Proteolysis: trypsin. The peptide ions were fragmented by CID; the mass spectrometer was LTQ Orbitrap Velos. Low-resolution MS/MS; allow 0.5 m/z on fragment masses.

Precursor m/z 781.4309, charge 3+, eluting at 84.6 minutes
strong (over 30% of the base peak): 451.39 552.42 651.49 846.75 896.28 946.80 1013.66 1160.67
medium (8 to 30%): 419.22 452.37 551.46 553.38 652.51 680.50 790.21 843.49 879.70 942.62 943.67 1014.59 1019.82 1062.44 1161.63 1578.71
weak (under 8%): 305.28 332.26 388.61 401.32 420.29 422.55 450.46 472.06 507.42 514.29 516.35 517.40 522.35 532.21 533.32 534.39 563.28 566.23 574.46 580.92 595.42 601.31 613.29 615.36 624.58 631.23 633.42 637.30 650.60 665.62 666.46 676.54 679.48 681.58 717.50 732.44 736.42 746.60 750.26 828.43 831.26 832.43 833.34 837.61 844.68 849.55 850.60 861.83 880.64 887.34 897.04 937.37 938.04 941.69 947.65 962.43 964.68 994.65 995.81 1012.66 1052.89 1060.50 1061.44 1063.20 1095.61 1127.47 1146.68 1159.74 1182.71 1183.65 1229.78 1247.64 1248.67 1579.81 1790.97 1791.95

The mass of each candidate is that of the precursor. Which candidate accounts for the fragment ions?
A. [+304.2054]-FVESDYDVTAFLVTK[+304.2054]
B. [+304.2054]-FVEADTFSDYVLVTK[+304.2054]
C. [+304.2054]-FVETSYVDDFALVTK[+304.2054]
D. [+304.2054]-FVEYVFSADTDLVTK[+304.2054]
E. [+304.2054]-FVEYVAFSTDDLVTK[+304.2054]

(E)

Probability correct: 0.99
Peak identities:
y1	451.39
b2	551.46
y2	552.42
y2 isotope	553.38
b7++	580.92
b8-H2O++	615.36
b8++	624.58
y3-H2O	633.42
y3	651.49
y9++	665.62
b3	680.50
b3 isotope	681.58
b10++	732.44
b11++	790.21
b4	843.49
b4 isotope	844.68
b12++	846.75
y5	879.70
y5 isotope	880.64
b13++	896.28
b5	942.62
b5 isotope	943.67
b14++	946.80
y6	994.65
y6 isotope	995.81
b6	1013.66
b6 isotope	1014.59
b7	1160.67
b7 isotope	1161.63
y8	1182.71
y8 isotope	1183.65
b8	1247.64
b8 isotope	1248.67
b11	1578.71
b11 isotope	1579.81
b13	1790.97